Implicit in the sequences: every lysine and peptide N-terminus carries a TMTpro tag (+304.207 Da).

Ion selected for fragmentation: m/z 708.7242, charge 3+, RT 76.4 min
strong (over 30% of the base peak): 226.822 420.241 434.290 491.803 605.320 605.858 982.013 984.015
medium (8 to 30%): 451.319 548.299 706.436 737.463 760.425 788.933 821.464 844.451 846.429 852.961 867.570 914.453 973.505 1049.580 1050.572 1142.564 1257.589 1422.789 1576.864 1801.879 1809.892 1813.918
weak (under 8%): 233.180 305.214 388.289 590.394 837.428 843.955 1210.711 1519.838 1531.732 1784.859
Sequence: DQGPPDLDDIFRK
Posterior probability: 0.99
Mods: only the fixed ones | Chemical formula: C82[13C]14H152N20[15N]4O29 | Calculated monoisotopic mass: 2123.1508 Da | Intensity explained: 56% | Backbone bonds with an ion: 8 of 12 | Order not shown by the fragments: P5-D6, L7-D8, I10-R12
Assignments: [(451.319, "y(1)"), (867.570, "y(4)"), (434.290, "y(4) 2+"), (491.803, "y(5) 2+"), (1210.711, "y(7)"), (605.858, "y(7) 2+"), (1422.789, "y(9)"), (1519.838, "y(10)"), (760.425, "y(10) 2+"), (1576.864, "y(11)"), (788.933, "y(11) 2+"), (852.961, "y(12) 2+"), (420.241, "b(1)"), (548.299, "b(2)"), (605.320, "b(3)"), (914.453, "b(6)"), (1142.564, "b(8)"), (1257.589, "b(9)"), (837.428, "b(12) 2+"), (590.394, "y(2)-NH3"), (737.463, "y(3)-NH3"), (843.955, "y(12)-H2O 2+"), (844.451, "y(12)-NH3 2+"), (305.214, "cleaved tag")]

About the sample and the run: Proteins were cut into peptides with trypsin. Recorded on Orbitrap Fusion Lumos.